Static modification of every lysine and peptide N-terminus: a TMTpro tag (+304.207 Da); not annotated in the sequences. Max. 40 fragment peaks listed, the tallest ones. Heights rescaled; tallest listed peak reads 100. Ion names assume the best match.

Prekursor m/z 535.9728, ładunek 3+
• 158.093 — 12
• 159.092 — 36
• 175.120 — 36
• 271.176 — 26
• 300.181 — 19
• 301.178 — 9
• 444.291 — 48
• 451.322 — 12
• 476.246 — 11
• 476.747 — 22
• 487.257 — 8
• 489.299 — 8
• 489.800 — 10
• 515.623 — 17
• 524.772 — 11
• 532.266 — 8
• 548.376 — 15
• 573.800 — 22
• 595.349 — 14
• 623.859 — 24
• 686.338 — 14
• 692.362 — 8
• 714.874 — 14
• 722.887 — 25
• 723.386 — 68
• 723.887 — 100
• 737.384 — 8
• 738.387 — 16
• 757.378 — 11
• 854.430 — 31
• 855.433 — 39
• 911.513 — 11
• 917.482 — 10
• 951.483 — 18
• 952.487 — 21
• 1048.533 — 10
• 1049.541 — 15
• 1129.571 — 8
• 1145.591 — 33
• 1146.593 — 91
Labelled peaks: y1 (175.120) | y5 (532.266) | y7 (686.338) | y8 (757.378) | y9 (854.430) | y10 (951.483) | y10(2+) (476.246) | y11 (1048.533) | y11(2+) (524.772) | y12 (1145.591) | b7(2+) (489.299) | y1-17 (158.093) | b2-17(2+) (271.176) | immonium W (159.092) | b7(2+)+i (489.800) | y10+i (952.487)
Possible peptides:
1) RPPPPAGPGGGWR, confident
Formula: C67[13C]7H113N21[15N]2O17
Error: +6.6 ppm
Explained intensity: 32%
Backbone bonds with an ion: 9 of 12
Organism: Mus musculus
Precursor neutral mass: 1604.897 Da
Stretches of unproven order: G9-W12

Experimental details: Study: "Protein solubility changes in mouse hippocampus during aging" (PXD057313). The material is from Mus musculus. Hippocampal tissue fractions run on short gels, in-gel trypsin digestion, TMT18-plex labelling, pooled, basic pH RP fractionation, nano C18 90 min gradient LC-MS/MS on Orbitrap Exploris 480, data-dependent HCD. Sample details: run type: fraction series; material: hippocampus; fraction: 40. Proteolytic enzyme: trypsin. Spectra from Orbitrap Exploris 480, fragmentation method HCD.